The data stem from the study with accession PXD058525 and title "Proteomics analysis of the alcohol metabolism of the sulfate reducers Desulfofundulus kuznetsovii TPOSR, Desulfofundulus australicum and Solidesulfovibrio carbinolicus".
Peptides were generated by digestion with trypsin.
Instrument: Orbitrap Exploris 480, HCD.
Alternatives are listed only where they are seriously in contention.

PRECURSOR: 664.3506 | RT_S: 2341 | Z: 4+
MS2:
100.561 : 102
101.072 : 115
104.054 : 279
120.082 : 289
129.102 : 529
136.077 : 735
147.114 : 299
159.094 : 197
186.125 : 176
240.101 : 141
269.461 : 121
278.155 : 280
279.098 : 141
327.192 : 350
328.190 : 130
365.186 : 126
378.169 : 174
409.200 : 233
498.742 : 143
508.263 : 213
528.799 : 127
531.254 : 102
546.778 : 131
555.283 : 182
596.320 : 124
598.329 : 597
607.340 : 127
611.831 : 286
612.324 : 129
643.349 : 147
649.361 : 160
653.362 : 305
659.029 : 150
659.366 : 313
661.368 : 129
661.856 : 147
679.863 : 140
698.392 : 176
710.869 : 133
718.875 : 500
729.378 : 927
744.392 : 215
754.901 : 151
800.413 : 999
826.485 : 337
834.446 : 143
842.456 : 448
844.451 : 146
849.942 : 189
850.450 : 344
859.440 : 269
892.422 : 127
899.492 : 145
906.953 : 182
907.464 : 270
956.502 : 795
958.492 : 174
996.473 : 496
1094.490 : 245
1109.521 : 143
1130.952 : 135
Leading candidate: VVRQDMLNVYDVLLHDHVVMMK
Assignment confidence: 99%
Molecular formula: C117H192N32O32S3; Monoisotopic mass: 2653.3543 Da; Error: +7.2 ppm; Explained intensity: 63%; Bond coverage: 16 of 21; Stretches of unproven order: V1-D5, H15-D16
Fragment annotation: 147.114 -> y1; 278.155 -> y2; 409.200 -> y3; 508.263 -> y4; 607.340 -> y5; 744.392 -> y6; 996.473 -> y8; 498.742 -> y8^2+; 555.283 -> y9^2+; 611.831 -> y10^2+; 661.368 -> y11^2+; 718.875 -> y12^2+; 800.413 -> y13^2+; 849.942 -> y14^2+; 906.953 -> y15^2+; 598.329 -> b5; 729.378 -> b6; 365.186 -> b6^2+; 842.456 -> b7; 956.502 -> b8; 129.102 -> y1-H2O; 546.778 -> y9-NH3^2+; 279.098 -> YD internal; 328.190 -> DVL internal; 378.169 -> VYD internal; 101.072 -> imm(Q); 104.054 -> imm(M); 136.077 -> imm(Y); 850.450 -> y14^2+ iso1